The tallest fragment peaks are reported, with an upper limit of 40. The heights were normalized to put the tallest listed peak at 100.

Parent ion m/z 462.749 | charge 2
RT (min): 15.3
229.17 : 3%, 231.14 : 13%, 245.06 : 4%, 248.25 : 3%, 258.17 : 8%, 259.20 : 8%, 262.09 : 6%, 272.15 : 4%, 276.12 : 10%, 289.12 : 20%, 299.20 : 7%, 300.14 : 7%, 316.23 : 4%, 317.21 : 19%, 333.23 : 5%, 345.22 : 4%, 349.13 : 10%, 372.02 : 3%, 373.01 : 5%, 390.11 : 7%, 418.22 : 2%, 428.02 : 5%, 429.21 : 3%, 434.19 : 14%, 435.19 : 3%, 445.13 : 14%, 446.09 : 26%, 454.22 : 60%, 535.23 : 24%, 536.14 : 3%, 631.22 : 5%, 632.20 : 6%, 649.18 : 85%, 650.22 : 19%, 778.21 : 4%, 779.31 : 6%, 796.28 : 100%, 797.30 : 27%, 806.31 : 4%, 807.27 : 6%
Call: KFNTTASR
Assignment confidence: 99%
Close rivals: none
PTMs: none; Chemical formula: C39H65N13O13; Calculated mass: 923.4825 Da; Protein's organism: Bacillus subtilis; Neutral mass: 923.483 Da; Order taken from the database: S7-R8
Interpreted peaks: 245.06 is y2-NH3; 248.25 is a2; 258.17 is b2-H2O; 262.09 is y2; 276.12 is b2; 333.23 is y3; 390.11 is b3; 434.19 is y4; 435.19 is y4 13C; 535.23 is y5; 536.14 is y5 13C; 631.22 is y6-H2O; 632.20 is y6-NH3; 649.18 is y6; 650.22 is y6 13C; 779.31 is y7-NH3; 796.28 is y7; 797.30 is y7 13C

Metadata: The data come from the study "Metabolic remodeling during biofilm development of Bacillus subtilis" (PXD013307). The sample was taken from Bacillus subtilis subsp. subtilis NCIB 3610 = ATCC 6051 = DSM 10. The sample: strain: NCIB 3610; material: pellicle biofilm cells; time: 32 h. Protease for the digest: trypsin. For these spectra the fragmentation method was HCD. Fragment tolerance: 0.5 m/z.